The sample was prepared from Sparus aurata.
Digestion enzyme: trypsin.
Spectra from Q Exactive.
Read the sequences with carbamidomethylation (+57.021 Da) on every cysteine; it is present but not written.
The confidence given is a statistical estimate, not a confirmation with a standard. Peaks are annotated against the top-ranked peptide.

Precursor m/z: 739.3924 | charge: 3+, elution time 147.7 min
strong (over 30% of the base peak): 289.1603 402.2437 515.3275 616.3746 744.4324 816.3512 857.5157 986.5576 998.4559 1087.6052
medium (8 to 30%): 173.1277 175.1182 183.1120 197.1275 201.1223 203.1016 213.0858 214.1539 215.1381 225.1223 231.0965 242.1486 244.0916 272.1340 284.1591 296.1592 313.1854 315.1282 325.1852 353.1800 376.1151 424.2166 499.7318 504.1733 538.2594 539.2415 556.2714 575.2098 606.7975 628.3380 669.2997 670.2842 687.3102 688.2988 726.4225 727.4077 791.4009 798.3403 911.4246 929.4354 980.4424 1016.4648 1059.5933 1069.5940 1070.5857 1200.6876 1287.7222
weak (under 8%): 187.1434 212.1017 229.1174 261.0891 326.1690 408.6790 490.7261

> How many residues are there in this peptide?
20 amino acid residues.

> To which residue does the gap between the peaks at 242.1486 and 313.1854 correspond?
That is a gap of 71.0368, so it matches alanine (A) (residue mass 71.0371).

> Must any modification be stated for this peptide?
No, there is none to report.

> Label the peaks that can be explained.
173.1277 -> int(IS-CO) | 175.1182 -> y1 | 183.1120 -> int(IS-H2O) | 187.1434 -> int(IT-CO) | 197.1275 -> int(IT-H2O) | 201.1223 -> int(IS) | 203.1016 -> int(TE-CO) | 213.0858 -> int(TE-H2O) | 214.1539 -> a2 | 215.1381 -> int(IT) | 225.1223 -> b2-NH3 | 231.0965 -> int(TE) | 242.1486 -> b2 | 244.0916 -> int(GAD) | 261.0891 -> int(ME) | 272.1340 -> y2-NH3 | 289.1603 -> y2 | 296.1592 -> b3-NH3 | 313.1854 -> b3 | 315.1282 -> int(AGAD) | 353.1800 -> b4-NH3 | 376.1151 -> int(DME) | 402.2437 -> y3 | 424.2166 -> b5-NH3 | 515.3275 -> y4 | 538.2594 -> b6-H2O | 539.2415 -> b6-NH3 | 556.2714 -> b6 | 616.3746 -> y5 | 669.2997 -> b7-H2O | 670.2842 -> b7-NH3 | 687.3102 -> b7 | 726.4225 -> y6-H2O | 727.4077 -> y6-NH3 | 744.4324 -> y6 | 798.3403 -> b8-H2O | 816.3512 -> b8 | 857.5157 -> y7 | 911.4246 -> b9-H2O | 929.4354 -> b9 | 986.5576 -> y8 | 998.4559 -> b10-H2O | 1016.4648 -> b10 | 1069.5940 -> y9-H2O | 1070.5857 -> y9-NH3 | 1087.6052 -> y9 | 1200.6876 -> y10 | 1287.7222 -> y11

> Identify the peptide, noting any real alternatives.
QLAGADMEISITELQTILNR (0.99)

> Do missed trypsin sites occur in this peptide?
There are none.

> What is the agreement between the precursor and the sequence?
The error is +1.6 ppm, given a calculated m/z of 739.3912.